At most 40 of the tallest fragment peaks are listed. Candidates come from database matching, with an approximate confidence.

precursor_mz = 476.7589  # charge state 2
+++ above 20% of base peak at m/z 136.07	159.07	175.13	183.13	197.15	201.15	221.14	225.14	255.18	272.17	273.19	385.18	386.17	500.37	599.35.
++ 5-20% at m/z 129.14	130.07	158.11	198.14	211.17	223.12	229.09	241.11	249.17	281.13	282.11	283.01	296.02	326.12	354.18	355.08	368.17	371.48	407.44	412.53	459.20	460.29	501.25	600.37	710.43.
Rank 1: [Ammonia-loss]-QIEVDIPR, very high, 99%
Molecular formula: C42H69N11O14
Monoisotopic mass: 951.5025 Da
Precursor mass error: +0.7 ppm
Bonds covered: 6 of 7
Organism: Mus musculus
Observed mass: 951.503 Da
Order not shown by the fragments: Q1-I2
Fragment annotation:
a2 197.15
y2 272.17
y4 500.37
y3 385.18
y1 175.13
y2-NH3 255.18
y5 599.35
b2 225.14
y3 M+1 386.17
a3 326.12
b3 354.18
y1-NH3 158.11
y4 M+1 501.25
y6-H2O 710.43
y5 M+1 600.37

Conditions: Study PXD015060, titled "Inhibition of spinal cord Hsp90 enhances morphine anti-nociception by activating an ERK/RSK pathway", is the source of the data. The sample derives from Mus musculus. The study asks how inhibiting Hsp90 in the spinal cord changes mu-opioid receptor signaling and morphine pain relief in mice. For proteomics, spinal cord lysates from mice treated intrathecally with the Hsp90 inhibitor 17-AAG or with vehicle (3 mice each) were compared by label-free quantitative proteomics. Recorded for this sample: material: spinal cord lysate; extract: SDS-PAGE gel slice, in-gel trypsin digest. Instrument | Orbitrap Fusion Lumos. Fragments were measured at unit resolution, so match them within 0.5 m/z.